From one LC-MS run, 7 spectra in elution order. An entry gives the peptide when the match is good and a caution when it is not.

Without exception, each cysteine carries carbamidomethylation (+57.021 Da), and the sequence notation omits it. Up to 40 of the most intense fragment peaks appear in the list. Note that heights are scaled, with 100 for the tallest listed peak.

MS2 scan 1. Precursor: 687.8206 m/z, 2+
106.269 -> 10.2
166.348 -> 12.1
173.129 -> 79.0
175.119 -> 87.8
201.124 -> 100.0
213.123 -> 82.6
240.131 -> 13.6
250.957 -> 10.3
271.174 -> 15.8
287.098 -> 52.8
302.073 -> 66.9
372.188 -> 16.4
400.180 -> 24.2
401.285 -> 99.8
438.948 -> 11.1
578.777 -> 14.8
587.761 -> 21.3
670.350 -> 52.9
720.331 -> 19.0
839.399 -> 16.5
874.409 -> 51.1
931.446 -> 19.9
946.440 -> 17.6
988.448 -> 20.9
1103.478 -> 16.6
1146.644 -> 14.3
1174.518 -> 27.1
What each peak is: none made
Rank 1: no confident match

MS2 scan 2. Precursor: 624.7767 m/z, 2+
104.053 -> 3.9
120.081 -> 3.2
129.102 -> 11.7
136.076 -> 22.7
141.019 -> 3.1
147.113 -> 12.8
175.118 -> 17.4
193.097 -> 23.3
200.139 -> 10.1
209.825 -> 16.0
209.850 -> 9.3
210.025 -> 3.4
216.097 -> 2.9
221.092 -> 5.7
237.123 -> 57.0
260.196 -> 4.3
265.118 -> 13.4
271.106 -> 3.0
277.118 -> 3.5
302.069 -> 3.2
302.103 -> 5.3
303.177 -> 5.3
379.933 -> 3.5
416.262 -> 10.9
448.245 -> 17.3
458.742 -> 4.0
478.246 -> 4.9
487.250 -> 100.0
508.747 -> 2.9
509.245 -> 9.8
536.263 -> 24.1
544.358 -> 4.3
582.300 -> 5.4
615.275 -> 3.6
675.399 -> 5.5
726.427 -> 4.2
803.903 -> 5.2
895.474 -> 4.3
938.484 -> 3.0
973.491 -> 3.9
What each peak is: none made
Rank 1: no confident match

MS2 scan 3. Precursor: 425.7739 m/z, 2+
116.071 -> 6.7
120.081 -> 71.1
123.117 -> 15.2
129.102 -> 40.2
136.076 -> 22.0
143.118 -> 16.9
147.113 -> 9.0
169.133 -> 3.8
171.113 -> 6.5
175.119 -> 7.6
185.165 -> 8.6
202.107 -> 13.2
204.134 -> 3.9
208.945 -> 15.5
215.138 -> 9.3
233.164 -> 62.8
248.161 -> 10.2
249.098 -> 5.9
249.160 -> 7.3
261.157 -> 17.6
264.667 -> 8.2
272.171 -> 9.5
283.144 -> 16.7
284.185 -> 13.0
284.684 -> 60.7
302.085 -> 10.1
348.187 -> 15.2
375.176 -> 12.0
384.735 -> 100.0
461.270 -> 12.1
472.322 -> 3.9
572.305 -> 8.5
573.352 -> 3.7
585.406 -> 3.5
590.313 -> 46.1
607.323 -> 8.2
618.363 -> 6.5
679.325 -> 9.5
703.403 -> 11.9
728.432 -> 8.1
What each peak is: none made
Rank 1: none found

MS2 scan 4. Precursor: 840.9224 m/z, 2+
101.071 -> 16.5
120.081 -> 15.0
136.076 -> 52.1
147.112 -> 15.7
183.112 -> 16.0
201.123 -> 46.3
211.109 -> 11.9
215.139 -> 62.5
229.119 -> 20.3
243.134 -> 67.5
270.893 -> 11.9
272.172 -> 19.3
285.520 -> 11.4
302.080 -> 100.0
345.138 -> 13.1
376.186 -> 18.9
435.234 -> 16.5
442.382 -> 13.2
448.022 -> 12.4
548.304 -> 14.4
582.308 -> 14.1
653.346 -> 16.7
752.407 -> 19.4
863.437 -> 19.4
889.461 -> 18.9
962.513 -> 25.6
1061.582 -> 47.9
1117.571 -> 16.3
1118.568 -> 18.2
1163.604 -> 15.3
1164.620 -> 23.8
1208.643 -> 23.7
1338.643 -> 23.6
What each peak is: 101.071 imm Q, 120.081 imm F, 147.112 y1, 345.138 b3, 548.304 y5, 863.437 y8, 962.513 y9, 1061.582 y10, 1208.643 y11
Rank 1: SEQQFVVSDISNSLK [0.98]

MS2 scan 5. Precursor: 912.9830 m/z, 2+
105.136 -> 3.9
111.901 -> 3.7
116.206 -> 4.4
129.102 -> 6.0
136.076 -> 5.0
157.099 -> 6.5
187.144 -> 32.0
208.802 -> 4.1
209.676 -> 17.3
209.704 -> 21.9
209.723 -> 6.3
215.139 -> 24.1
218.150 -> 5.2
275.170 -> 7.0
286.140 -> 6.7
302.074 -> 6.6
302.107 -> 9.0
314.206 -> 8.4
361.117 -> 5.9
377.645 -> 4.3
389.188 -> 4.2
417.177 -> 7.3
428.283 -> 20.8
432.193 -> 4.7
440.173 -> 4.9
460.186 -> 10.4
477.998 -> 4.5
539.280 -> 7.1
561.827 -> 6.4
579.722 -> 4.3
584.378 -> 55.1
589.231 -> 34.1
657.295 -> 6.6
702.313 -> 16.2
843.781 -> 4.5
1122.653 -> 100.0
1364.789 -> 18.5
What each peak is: none made
Rank 1: unidentified
Part of the spectrum fits: GDMGVEIPVENVPLVQK (2+, m/z 912.48): 275.170 y2, 361.117 b4, 460.186 b5, 584.378 y5, 589.231 b6, 702.313 b7, 1122.653 y10

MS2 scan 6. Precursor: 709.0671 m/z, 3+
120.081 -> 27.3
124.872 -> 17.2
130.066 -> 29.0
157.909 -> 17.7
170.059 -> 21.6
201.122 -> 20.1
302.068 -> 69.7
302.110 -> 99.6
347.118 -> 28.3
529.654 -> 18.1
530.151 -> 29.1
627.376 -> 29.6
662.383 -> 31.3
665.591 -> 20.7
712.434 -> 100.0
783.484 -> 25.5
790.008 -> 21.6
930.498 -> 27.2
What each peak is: 627.376 b6, 712.434 y6, 783.484 y7, 930.498 b9
Rank 1: KASQLVTDSLADIAPILNQK [0.60]

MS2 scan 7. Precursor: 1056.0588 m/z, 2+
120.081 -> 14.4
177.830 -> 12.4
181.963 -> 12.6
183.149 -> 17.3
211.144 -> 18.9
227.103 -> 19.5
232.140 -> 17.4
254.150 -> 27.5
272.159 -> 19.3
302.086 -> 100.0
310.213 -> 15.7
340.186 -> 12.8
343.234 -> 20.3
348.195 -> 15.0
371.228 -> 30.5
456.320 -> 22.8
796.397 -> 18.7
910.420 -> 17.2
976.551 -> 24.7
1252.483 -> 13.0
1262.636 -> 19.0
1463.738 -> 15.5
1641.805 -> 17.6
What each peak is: 120.081 imm F, 254.150 b3-H2O, 272.159 b3, 310.213 internal-PIV, 343.234 a4, 371.228 b4, 456.320 y4, 976.551 y8, 1641.805 y15
Rank 1: GTLVVGTSADYAPFEFPIVK [0.90]

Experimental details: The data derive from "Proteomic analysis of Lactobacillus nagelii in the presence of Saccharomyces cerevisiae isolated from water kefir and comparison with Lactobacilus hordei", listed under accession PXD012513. Conditions of this sample: organism: Liquorilactobacillus hordei; strain: TMW 1.1822; material: whole culture cells; treatment: none (single culture); time: 10 hour; medium: water kefir medium. The proteins underwent trypsin digestion. Which instrument and fragmentation? Q Exactive HF and HCD.